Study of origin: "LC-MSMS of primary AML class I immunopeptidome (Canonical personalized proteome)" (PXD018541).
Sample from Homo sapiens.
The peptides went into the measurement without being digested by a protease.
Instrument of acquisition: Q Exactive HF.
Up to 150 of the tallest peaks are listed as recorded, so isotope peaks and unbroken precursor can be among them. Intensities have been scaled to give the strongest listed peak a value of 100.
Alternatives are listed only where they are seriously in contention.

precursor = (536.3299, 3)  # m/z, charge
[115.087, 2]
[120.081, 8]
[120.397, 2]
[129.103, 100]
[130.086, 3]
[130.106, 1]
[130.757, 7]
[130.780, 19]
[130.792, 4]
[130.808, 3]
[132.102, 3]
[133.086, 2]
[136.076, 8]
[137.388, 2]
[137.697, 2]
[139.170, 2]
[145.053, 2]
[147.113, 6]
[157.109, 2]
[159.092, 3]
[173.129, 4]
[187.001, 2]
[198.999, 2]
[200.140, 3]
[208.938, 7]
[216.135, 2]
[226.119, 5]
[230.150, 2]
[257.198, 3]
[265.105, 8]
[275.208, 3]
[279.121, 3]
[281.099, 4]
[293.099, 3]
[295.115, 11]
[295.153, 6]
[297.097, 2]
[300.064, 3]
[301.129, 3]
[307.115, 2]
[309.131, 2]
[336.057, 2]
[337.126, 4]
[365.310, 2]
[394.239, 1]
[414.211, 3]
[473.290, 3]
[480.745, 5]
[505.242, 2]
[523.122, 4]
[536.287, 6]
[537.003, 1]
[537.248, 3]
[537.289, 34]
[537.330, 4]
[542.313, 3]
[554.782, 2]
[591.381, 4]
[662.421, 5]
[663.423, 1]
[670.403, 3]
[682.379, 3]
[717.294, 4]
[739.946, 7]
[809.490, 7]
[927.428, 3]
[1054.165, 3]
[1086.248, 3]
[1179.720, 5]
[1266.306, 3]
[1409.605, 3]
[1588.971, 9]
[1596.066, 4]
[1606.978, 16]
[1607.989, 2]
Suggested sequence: KNWLKKFASKTKK, 0.99
Modified residues: none
Molecular formula: C76H127N21O17
Calculated mass: 1605.9719 Da
Intensity explained: 43%
Cleavages seen: 8 of 12
Source protein: Putative ribosome-binding factor A, mitochondrial (RBFA, Q8N0V3)
Residues: 42-54
Order not shown by the fragments: N2-L4, S9-T11
Ions assigned:
129.103  y1-H2O
1606.978  p
120.081  imm. F
739.946  y12^2
809.490  y7
147.113  y1
662.421  y6
226.119  b2-NH3
591.381  y5
257.198  y2-H2O
159.092  imm. W
275.208  y2
542.313  b4
670.403  b5
473.290  b7^2
130.086  y1-NH3
1607.989  p+i
663.423  y6+i
130.106  y1-H2O+i